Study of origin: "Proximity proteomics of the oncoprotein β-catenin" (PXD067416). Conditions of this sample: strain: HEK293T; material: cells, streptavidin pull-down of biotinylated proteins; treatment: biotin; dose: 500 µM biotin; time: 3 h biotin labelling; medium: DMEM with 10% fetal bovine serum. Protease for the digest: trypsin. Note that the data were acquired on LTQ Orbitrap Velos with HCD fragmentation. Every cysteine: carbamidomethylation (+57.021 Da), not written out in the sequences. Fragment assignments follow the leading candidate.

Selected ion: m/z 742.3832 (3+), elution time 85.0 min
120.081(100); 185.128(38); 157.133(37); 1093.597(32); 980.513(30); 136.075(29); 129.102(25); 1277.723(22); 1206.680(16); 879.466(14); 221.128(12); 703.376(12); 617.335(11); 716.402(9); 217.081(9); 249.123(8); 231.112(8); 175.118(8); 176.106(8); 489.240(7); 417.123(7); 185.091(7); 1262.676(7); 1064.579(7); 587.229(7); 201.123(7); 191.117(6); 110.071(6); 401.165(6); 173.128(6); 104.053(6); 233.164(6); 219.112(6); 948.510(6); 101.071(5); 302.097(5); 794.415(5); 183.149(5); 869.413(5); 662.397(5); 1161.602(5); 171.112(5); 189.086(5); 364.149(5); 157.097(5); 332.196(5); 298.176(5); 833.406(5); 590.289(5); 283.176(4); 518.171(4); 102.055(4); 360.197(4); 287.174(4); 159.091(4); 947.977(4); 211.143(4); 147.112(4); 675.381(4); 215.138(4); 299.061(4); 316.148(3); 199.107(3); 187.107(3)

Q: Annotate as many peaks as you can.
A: 102.055 immonium E; 120.081 immonium F; 136.075 immonium Y; 157.133 a2+; 171.112 int VA; 175.118 y1+; 185.128 b2+; 189.086 int TD-CO; 191.117 int AF-CO; 215.138 int LT; 217.081 int TD; 219.112 int AF; 221.128 int FT-CO; 231.112 int FT-H2O; 249.123 int FT; 302.097 int DAD; 332.196 b3+; 360.197 y3+; 364.149 int FTD; 401.165 int ADDV; 417.123 int DADD; 489.240 y4+; 617.335 y5+; 716.402 y6+; 879.466 y7+; 980.513 y8+; 1093.597 y9+; 1206.680 y10+; 1277.723 y11+

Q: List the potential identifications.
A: IAFTDADDVAILTYVKENAR
P(correct): 0.99

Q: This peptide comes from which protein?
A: Telomeric repeat-binding factor 2-interacting protein 1 (TERF2IP, Q9NYB0), residues 134 to 153.